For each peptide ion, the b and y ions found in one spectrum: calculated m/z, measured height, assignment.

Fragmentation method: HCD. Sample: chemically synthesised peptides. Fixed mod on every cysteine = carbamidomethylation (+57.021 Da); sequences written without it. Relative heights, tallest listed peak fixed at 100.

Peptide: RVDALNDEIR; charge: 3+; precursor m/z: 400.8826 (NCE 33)
175.119 [65] (y1)
256.177 [4] (b2)
288.203 [48] (y2)
371.204 [100] (b3)
417.246 [19] (y3)
442.241 [93] (b4)
532.273 [26] (y4)
555.325 [17] (b5)
646.315 [28] (y5)
669.368 [3] (b6)
759.400 [1] (y6)
784.395 [2] (b7)

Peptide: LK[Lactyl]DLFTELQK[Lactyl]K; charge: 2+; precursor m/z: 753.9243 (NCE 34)
147.113 [15] (y1)
314.207 [45] (b2)
347.229 [45] (y2)
429.234 [100] (b3)
475.287 [22] (y3)
542.318 [8] (b4)
588.372 [31] (y4)
689.387 [2] (b5)
717.414 [18] (y5)
818.462 [51] (y6)
919.477 [2] (b7)
965.530 [55] (y7)
1078.614 [31] (y8)
1193.641 [92] (y9)
1393.757 [9] (y10)

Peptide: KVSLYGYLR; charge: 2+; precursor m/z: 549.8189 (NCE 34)
175.119 [74] (y1)
288.203 [6] (y2)
315.203 [6] (b3)
451.266 [10] (y3)
508.288 [6] (y4)
591.350 [3] (b5)
648.372 [22] (b6)
671.351 [100] (y5)